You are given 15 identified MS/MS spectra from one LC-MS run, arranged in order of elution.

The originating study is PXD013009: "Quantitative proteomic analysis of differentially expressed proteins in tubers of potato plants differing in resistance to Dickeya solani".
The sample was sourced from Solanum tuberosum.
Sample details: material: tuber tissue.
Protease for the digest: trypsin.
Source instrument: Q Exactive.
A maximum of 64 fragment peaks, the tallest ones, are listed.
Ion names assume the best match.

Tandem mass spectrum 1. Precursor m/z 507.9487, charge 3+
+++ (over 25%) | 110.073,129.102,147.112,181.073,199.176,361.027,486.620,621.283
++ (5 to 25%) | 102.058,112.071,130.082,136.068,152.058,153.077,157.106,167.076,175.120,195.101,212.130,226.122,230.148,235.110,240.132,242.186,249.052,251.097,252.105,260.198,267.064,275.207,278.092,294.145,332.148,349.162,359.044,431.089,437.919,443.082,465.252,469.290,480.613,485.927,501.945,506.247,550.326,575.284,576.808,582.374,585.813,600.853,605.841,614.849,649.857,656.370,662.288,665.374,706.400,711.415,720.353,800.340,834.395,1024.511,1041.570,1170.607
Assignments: 110.073 = immonium H, 129.102 = y(1)-H2O+, 147.112 = y(1)+, 230.148 = y(2)-CH4SO+, 294.145 = y(2)+, 501.945 = precursor-H2O+++, 506.247 = b(4)+, 550.326 = b(9)++, 605.841 = b(10)-H2O++, 614.849 = b(10)++
Peptide call: RPHDRVPLKEM[+15.9949]K
Certainty: 0.90
Other possibilities: none in contention

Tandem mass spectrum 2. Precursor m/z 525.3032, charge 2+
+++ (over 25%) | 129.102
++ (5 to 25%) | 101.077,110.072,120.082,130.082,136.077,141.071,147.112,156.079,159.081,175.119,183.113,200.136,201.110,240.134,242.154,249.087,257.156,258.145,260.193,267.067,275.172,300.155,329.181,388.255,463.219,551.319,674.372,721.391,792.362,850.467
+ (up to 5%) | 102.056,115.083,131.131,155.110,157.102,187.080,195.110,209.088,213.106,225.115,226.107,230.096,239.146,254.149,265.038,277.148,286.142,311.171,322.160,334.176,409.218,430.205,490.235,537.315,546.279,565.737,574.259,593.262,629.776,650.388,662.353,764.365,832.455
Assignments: 102.056 = immonium E, 129.102 = y(1)-H2O+, 136.077 = immonium Y, 147.112 = y(1)+, 183.113 = b(2)-NH3+, 200.136 = b(2)+, 258.145 = y(2)-NH3+, 275.172 = y(2)+, 300.155 = int. EAV, 311.171 = b(3)-H2O+, 329.181 = b(3)+, 334.176 = int. AVY, 388.255 = y(3)+, 463.219 = int. EAVY, 551.319 = y(4)+, 650.388 = y(5)+, 662.353 = b(6)+, 832.455 = y(7)-H2O+, 850.467 = y(7)+
Peptide call: AKEAVYIQK
Certainty: 0.99
Other possibilities: none in contention

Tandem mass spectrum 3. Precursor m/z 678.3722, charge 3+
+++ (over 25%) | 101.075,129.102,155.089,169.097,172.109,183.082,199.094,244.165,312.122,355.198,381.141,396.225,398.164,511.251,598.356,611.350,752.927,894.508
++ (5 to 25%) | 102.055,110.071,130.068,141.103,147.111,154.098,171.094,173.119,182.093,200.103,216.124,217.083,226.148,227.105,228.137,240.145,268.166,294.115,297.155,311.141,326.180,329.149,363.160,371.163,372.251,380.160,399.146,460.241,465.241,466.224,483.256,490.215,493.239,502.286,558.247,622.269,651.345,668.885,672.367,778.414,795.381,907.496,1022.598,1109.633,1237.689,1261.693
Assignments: 102.055 = immonium E, 129.102 = y(1)-H2O+, 141.103 = int. PA-CO, 147.111 = y(1)+, 169.097 = int. PA, 172.109 = a(2)+, 182.093 = b(2)-H2O+, 200.103 = b(2)+, 217.083 = int. ES, 244.165 = y(2)+, 268.166 = int. PAV, 297.155 = int. PAQ, 312.122 = b(3)-NH3+, 329.149 = b(3)+, 355.198 = y(6)-NH3++, 396.225 = int. PAVQ, 398.164 = b(4)-H2O+, 483.256 = int. QPEK, 511.251 = b(5)-H2O+, 598.356 = y(5)+, 611.350 = int. PAVQSK, 651.345 = int. PAQPEK, 668.885 = y(12)++, 672.367 = precursor-H2O+++, 752.927 = y(14)++, 778.414 = b(8)-H2O+, 894.508 = y(8)+, 1022.598 = y(9)+, 1109.633 = y(10)+, 1237.689 = y(11)+
Peptide call: QAESIPAVQSKPAQPEKPK
Certainty: 0.99
Other possibilities: none in contention

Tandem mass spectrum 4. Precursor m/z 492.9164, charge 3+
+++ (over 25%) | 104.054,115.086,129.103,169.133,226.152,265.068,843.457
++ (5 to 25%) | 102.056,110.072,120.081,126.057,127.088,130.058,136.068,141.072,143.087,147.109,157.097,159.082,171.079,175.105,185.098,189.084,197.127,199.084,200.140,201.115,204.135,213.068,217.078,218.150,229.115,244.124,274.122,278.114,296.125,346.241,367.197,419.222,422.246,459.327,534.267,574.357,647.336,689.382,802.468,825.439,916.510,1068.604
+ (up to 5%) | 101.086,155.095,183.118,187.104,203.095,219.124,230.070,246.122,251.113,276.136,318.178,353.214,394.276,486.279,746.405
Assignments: 102.056 = immonium E, 104.054 = immonium M, 115.086 = a(2)+, 129.103 = y(1)-H2O+, 200.140 = y(2)-H2O+, 218.150 = y(2)+, 274.122 = b(3)+, 346.241 = y(3)+, 459.327 = y(4)+, 574.357 = y(5)+, 689.382 = y(6)+, 802.468 = y(7)+, 916.510 = y(8)+
Peptide call: AAMGTENIDDIKAK
Certainty: 0.90
Other possibilities: none in contention

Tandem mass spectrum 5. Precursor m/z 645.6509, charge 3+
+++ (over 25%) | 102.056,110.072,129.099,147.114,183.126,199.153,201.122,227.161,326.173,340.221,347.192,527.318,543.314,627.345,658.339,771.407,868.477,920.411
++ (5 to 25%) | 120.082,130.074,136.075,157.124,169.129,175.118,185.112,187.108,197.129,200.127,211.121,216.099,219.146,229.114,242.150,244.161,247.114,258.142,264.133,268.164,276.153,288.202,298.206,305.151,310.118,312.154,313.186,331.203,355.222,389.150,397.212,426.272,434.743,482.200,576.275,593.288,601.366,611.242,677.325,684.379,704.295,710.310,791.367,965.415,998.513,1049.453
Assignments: 102.056 = a(1)+, 110.072 = immonium H, 147.114 = y(1)+, 201.122 = a(2)+, 258.142 = y(2)-H2O+, 268.164 = int. PVA, 276.153 = y(2)+, 312.154 = int. DPV, 326.173 = int. PLD, 347.192 = y(3)+, 434.743 = y(8)++, 482.200 = int. HTNE, 543.314 = y(5)+, 576.275 = b(5)-H2O+, 658.339 = y(6)+, 677.325 = b(6)-H2O+, 791.367 = b(7)-H2O+, 868.477 = y(8)+, 920.411 = b(8)-H2O+, 1049.453 = b(9)-H2O+
Peptide call: EVEVHTNEEPLDPVAEK
Certainty: 0.90
Other possibilities: none in contention
Source protein: Eukaryotic translation initiation factor 3 subunit J (KY290_014611, A0ABQ7VQS1)

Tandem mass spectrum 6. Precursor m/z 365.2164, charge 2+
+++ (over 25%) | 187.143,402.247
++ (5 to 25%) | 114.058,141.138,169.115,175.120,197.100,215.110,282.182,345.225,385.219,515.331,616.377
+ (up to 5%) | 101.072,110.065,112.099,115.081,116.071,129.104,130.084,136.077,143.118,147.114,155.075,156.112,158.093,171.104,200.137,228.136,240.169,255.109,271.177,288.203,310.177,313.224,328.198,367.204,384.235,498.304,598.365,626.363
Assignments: 158.093 = y(1)-NH3+, 175.120 = y(1)+, 228.136 = int. LGG, 271.177 = y(2)-NH3+, 288.203 = y(2)+, 310.177 = b(3)-H2O+, 328.198 = y(3)-NH3+, 345.225 = y(3)+, 384.235 = y(4)-H2O+, 385.219 = y(4)-NH3+, 402.247 = y(4)+, 498.304 = y(5)-NH3+, 515.331 = y(5)+, 598.365 = y(6)-H2O+, 616.377 = y(6)+
Peptide call: [+42.0106]-ATLGGIR
Certainty: 0.99
Other possibilities: none in contention
Source protein: Cysteine proteinase inhibitor (KY290_000369, A0ABQ7WJ42)

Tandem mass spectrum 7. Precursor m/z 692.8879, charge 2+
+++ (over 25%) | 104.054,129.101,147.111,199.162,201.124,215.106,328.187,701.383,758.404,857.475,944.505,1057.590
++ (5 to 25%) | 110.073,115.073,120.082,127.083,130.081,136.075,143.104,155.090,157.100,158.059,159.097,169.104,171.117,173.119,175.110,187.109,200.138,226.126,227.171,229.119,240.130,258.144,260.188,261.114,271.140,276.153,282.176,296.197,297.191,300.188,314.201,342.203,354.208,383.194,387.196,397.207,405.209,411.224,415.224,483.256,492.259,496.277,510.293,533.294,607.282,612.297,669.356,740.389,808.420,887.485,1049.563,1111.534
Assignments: 129.101 = y(1)-H2O+, 147.111 = y(1)+, 187.109 = a(2)+, 200.138 = int. AK, 201.124 = int. LS, 229.119 = int. DI, 258.144 = y(2)-H2O+, 276.153 = y(2)+, 297.191 = int. PAK, 300.188 = a(3)+, 328.187 = b(3)+, 342.203 = int. DIL, 510.293 = b(5)-H2O+, 533.294 = y(4)+, 701.383 = y(6)+, 740.389 = y(7)-H2O+, 758.404 = y(7)+, 857.475 = y(8)+, 944.505 = y(9)+, 1057.590 = y(10)+
Peptide call: VDILSVGPAKEEK
Certainty: 0.99
Other possibilities: none in contention
Source protein: Metal ion binding protein (LOC102595341, M1B4Z5)

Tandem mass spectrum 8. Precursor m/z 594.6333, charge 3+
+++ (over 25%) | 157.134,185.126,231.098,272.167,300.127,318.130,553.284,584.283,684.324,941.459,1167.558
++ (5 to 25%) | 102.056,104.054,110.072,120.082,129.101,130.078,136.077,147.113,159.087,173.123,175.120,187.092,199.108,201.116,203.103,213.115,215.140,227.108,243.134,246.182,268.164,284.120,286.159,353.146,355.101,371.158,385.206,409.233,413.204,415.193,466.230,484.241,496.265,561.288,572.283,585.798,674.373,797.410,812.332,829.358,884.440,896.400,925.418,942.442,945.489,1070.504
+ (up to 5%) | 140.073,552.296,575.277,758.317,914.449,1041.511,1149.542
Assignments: 102.056 = immonium E, 104.054 = immonium M, 110.072 = immonium H, 157.134 = a(2)+, 175.120 = y(1)+, 185.126 = b(2)+, 203.103 = int. TE-CO, 215.140 = int. IT, 231.098 = int. TE, 268.164 = b(3)-H2O+, 272.167 = y(2)+, 318.130 = int. TES, 371.158 = int. PEGS, 409.233 = y(3)+, 484.241 = b(5)-H2O+, 496.265 = y(4)+, 553.284 = y(5)+, 575.277 = y(11)-H2O++, 584.283 = y(11)++, 684.324 = y(6)+, 797.410 = y(7)+, 884.440 = y(8)+, 941.459 = y(9)+, 1070.504 = y(10)+, 1149.542 = y(11)-H2O+, 1167.558 = y(11)+
Peptide call: AITESLPEGSLMGSHPR
Certainty: 0.99
Other possibilities: none in contention
Source protein: NADP-dependent oxidoreductase domain-containing protein (KY290_008992, A0ABQ7WA00)

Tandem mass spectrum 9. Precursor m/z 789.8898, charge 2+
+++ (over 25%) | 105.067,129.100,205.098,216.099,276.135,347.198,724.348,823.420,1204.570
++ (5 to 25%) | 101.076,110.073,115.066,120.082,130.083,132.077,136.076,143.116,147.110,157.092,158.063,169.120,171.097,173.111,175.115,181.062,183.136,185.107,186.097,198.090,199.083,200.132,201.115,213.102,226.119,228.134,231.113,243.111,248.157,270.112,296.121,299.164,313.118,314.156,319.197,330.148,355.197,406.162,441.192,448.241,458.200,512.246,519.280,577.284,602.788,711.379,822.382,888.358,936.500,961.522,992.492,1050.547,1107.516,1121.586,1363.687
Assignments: 120.082 = immonium F, 147.110 = y(1)+, 198.090 = b(2)-H2O+, 216.099 = b(2)+, 248.157 = y(2)+, 313.118 = b(3)-NH3+, 319.197 = y(3)+, 406.162 = int. FEE, 448.241 = y(4)+, 458.200 = b(4)+, 577.284 = y(5)+, 724.348 = y(6)+, 823.420 = y(7)+, 936.500 = y(8)+, 1050.547 = y(9)+, 1121.586 = y(10)+, 1363.687 = y(12)+
Peptide call: SQNQANIVFEEATK
Certainty: 0.99
Other possibilities: none in contention

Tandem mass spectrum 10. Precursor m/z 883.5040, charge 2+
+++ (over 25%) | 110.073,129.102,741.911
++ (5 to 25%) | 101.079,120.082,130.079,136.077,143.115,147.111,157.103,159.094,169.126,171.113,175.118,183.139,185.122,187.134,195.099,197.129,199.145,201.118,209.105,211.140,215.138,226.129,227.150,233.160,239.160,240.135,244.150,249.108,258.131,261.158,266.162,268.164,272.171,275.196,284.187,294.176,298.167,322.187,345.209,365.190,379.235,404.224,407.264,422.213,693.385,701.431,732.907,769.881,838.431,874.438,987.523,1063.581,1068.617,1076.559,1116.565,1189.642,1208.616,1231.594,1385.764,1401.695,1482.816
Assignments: 129.102 = y(1)-H2O+, 147.111 = y(1)+, 171.113 = b(2)+, 407.264 = int. LPPV, 693.385 = y(12)++, 732.907 = y(13)-H2O++, 741.911 = y(13)++, 1076.559 = y(9)+, 1189.642 = y(10)+, 1385.764 = y(12)+, 1482.816 = y(13)+
Peptide call: GLLPPVISSQELQEKK
Certainty: 0.90
Other possibilities: none in contention

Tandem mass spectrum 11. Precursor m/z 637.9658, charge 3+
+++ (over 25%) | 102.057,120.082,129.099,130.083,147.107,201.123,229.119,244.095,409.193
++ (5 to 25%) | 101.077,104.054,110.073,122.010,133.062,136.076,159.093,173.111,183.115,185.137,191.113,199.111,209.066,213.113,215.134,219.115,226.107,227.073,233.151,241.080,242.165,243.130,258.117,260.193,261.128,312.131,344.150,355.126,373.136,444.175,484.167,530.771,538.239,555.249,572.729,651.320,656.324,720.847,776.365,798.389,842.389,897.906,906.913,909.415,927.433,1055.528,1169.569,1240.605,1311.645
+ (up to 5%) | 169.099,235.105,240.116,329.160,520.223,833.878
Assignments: 102.057 = immonium E, 120.082 = immonium F, 201.123 = a(2)+, 229.119 = b(2)+, 244.095 = int. DQ, 260.193 = y(2)+, 344.150 = b(3)+, 355.126 = int. EDQ-H2O, 373.136 = int. EDQ, 409.193 = y(3)+, 444.175 = int. DQEA, 520.223 = y(4)-H2O+, 538.239 = y(4)+, 651.320 = y(5)+, 656.324 = y(11)++, 720.847 = y(12)++, 776.365 = y(13)-NH3++, 798.389 = y(6)+, 833.878 = y(14)-NH3++, 842.389 = y(14)++, 897.906 = y(15)-H2O++, 906.913 = y(15)++, 909.415 = y(7)-H2O+, 927.433 = y(7)+, 1055.528 = y(8)+, 1169.569 = y(9)+, 1240.605 = y(10)+, 1311.645 = y(11)+
Peptide call: VEDQEAANKEFIEC[+45.9877]LK
Certainty: 0.99
Other possibilities: none in contention
Source protein: Glutathione S-transferase (KY290_033003, A0ABQ7UGY8)

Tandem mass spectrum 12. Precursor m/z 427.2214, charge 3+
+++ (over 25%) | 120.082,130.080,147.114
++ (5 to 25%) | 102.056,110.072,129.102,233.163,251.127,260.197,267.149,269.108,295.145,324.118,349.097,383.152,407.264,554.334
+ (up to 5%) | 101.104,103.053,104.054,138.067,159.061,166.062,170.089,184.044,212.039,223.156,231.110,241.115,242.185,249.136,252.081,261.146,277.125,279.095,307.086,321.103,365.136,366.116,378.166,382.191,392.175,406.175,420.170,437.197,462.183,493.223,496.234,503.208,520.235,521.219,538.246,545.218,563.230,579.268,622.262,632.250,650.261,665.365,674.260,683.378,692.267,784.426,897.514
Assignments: 102.056 = immonium E, 104.054 = immonium M, 110.072 = immonium H, 120.082 = immonium F, 129.102 = y(1)-H2O+, 147.114 = y(1)+, 242.185 = y(2)-H2O+, 260.197 = y(2)+, 267.149 = int. FF-CO, 269.108 = int. MH, 295.145 = int. FF, 365.136 = b(3)-H2O+, 366.116 = b(3)-NH3+, 378.166 = int. TEF, 382.191 = int. MHI, 383.152 = b(3)+, 407.264 = y(3)+, 437.197 = b(7)++, 496.234 = b(4)+, 554.334 = y(4)+, 579.268 = b(5)-H2O+, 665.365 = y(5)-H2O+, 683.378 = y(5)+, 784.426 = y(6)+, 897.514 = y(7)+
Peptide call: NMHITEFFLK
Certainty: 0.99
Other possibilities: none in contention

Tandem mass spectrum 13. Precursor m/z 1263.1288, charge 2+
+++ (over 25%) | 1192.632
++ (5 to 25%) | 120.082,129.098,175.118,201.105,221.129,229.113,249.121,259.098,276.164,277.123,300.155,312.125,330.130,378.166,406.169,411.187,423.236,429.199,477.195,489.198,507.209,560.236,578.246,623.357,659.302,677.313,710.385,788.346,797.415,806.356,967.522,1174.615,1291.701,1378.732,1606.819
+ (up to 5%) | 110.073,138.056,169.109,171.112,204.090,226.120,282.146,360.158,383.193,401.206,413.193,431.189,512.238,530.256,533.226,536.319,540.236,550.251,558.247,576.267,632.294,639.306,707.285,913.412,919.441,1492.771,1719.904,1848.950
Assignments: 120.082 = immonium F, 171.112 = int. AV, 175.118 = y(1)+, 221.129 = a(2)+, 226.120 = int. PQ, 249.121 = b(2)+, 276.164 = y(2)+, 282.146 = int. EAV-H2O, 300.155 = int. EAV, 330.130 = int. EEA, 360.158 = b(3)-H2O+, 378.166 = b(3)+, 423.236 = y(3)+, 429.199 = int. EEAV, 477.195 = int. FEEA, 489.198 = b(4)-H2O+, 507.209 = b(4)+, 536.319 = y(4)+, 550.251 = a(5)+, 560.236 = b(5)-H2O+, 578.246 = b(5)+, 623.357 = y(5)+, 659.302 = b(6)-H2O+, 677.313 = b(6)+, 710.385 = y(6)+, 788.346 = b(7)-H2O+, 797.415 = y(7)+, 806.356 = b(7)+, 919.441 = b(8)+, 967.522 = y(9)+, 1174.615 = y(11)-H2O+, 1192.632 = y(11)+, 1291.701 = y(12)+, 1378.732 = y(13)+, 1492.771 = y(14)+, 1606.819 = y(15)+, 1719.904 = y(16)+, 1848.950 = y(17)+
Peptide call: TFEEAVEINNSVPQGLSSSIFTR
Certainty: 0.99
Other possibilities: none in contention

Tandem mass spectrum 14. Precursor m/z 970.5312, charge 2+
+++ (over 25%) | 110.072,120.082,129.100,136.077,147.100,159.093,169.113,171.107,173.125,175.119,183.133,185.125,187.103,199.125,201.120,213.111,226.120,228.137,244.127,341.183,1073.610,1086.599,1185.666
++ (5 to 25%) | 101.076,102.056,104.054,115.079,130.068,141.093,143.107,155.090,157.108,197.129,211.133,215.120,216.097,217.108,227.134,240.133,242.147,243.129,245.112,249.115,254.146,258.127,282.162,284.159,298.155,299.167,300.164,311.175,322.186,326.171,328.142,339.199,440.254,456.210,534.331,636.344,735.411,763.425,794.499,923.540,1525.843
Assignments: 102.056 = immonium E, 120.082 = immonium F, 136.077 = immonium Y, 157.108 = y(1)-H2O+, 173.125 = a(2)+, 175.119 = y(1)+, 201.120 = b(2)+, 322.186 = y(2)+, 341.183 = int. PDK, 440.254 = int. PDKV, 456.210 = int. DPDK, 534.331 = y(4)+, 763.425 = y(12)++, 794.499 = y(6)+, 923.540 = y(7)+, 1086.599 = y(8)+, 1185.666 = y(9)+, 1525.843 = y(12)+
Peptide call: SLVDPDKVYEFIVLFR
Certainty: 0.99
Other possibilities: none in contention
Source protein: glutathione transferase (M1CN57)

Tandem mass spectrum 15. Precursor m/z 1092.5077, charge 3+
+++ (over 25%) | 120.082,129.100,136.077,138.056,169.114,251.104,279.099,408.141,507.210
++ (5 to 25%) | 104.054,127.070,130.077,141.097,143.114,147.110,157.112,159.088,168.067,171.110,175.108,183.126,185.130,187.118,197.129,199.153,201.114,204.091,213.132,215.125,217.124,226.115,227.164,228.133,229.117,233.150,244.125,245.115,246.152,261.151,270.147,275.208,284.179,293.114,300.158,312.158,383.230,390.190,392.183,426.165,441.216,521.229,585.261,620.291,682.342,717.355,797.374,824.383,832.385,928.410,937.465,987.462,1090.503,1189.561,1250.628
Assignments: 104.054 = immonium M, 120.082 = immonium F, 136.077 = immonium Y, 251.104 = a(2)+, 275.208 = y(2)+, 279.099 = b(2)+, 312.158 = int. DPV, 392.183 = int. YEV, 408.141 = b(3)+, 507.210 = b(4)+, 521.229 = int. DEYL, 620.291 = b(5)+, 682.342 = y(5)+, 797.374 = y(6)+, 928.410 = y(7)+, 1090.503 = y(17)++
Peptide call: DYEVILFTDPVDEYLMQYLMDYEDKK
Certainty: 0.90
Other possibilities: none in contention
Source protein: Histidine kinase/HSP90-like ATPase domain-containing protein (KY290_022828, A0ABQ7V5I5)